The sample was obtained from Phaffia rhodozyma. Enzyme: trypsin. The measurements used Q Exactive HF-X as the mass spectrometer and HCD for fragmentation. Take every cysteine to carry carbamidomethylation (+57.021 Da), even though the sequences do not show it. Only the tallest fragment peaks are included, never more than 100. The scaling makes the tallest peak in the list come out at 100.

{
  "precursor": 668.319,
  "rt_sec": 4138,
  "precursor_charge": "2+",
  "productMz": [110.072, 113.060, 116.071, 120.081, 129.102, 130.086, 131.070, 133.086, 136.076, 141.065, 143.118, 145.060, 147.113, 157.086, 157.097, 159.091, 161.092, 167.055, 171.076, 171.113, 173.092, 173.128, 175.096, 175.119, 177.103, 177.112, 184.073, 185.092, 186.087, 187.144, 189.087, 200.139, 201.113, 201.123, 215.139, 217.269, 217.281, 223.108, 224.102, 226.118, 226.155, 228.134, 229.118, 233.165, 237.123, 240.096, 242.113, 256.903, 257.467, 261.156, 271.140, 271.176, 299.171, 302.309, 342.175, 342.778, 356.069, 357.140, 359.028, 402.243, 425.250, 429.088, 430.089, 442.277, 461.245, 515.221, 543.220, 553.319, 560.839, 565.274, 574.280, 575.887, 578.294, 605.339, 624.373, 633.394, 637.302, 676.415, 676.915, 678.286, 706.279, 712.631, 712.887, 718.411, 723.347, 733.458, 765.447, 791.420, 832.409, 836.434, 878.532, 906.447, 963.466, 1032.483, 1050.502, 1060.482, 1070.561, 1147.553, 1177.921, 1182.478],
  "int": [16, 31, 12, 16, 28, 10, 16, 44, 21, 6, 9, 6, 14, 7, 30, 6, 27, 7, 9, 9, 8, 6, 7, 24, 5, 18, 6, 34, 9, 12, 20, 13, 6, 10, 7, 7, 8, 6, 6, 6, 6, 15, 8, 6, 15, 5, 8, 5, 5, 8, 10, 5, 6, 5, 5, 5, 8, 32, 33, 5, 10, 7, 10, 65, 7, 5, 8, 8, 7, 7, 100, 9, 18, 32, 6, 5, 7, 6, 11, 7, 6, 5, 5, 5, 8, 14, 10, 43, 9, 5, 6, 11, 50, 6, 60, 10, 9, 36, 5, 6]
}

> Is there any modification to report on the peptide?
Nope.

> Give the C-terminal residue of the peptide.
Arginine (R).

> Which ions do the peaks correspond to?
175.119 → y1
442.277 → y4
605.339 → y5
791.420 → y6
906.447 → y7
963.466 → y8
1050.502 → y9
1147.553 → y10
574.280 → y10^2+
189.087 → b2
271.176 → y2-17
425.250 → y4-17
1032.483 → y9-18
565.274 → y10-18^2+
171.076 → b2-18
161.092 → a2
224.102 → int PSG-18
242.113 → int PSG
357.140 → int PSGD
543.220 → int PSGDW
706.279 → int PSGDWY
136.076 → imm Y
159.091 → imm W

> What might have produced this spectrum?
1. TSPSGDWYPGLR	99%

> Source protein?
ubiquitinyl hydrolase 1 (A0A0F7SQW2), residues 1173 to 1184.